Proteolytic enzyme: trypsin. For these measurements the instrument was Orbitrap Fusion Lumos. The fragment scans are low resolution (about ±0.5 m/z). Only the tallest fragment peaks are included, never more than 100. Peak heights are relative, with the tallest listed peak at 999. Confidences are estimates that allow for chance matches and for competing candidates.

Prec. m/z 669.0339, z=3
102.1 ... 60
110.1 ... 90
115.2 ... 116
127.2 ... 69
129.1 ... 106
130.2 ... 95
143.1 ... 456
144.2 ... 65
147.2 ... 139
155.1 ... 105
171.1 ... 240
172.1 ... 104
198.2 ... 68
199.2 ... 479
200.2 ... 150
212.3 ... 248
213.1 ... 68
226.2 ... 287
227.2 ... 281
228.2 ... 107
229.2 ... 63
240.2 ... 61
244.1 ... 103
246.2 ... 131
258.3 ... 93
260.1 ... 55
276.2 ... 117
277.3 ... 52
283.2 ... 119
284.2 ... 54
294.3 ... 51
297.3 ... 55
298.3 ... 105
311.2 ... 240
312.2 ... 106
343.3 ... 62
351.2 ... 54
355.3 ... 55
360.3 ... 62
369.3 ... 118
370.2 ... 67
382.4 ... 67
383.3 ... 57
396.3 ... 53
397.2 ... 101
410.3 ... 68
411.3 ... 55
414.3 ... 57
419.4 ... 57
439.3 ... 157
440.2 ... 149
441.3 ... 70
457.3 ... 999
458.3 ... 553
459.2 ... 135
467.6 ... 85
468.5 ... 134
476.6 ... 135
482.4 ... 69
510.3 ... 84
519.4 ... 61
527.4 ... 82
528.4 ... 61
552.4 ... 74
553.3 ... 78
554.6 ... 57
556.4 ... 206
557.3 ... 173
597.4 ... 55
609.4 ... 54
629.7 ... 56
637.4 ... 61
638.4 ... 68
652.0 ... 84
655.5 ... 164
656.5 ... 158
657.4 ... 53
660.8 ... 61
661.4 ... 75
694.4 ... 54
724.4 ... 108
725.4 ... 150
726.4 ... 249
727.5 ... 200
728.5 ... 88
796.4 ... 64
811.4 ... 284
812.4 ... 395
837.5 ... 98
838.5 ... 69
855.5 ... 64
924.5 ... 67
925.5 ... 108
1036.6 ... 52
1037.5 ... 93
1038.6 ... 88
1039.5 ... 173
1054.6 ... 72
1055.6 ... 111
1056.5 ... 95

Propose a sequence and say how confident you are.
LLAAMHGTTTGPQAVVPNVK
Reliability: confident, 99%

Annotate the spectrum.
mz,ion
457.3,y4
199.2,a2
726.4,y7
556.4,y5
655.5,y6
439.3,y4-H2O
725.4,b15(2+)
147.2,y1
476.6,y9(2+)
246.2,y2
369.3,b4
129.1,y1-H2O
298.3,b3
837.5,y8-NH3
110.1,imm H
1054.6,b11
482.4,b5-H2O
638.4,y6-NH3
360.3,y3
637.4,b6
609.4,a6
694.4,b7
1036.6,b11-H2O

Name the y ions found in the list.
y1, y2, y3, y4, y5, y6, y7 and y9.

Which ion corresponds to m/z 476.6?
The ion observed at m/z 476.6 is y9(2+). It represents the last 9 residues (PQAVVPNVK), charge 2+.

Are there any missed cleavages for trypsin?
There are none.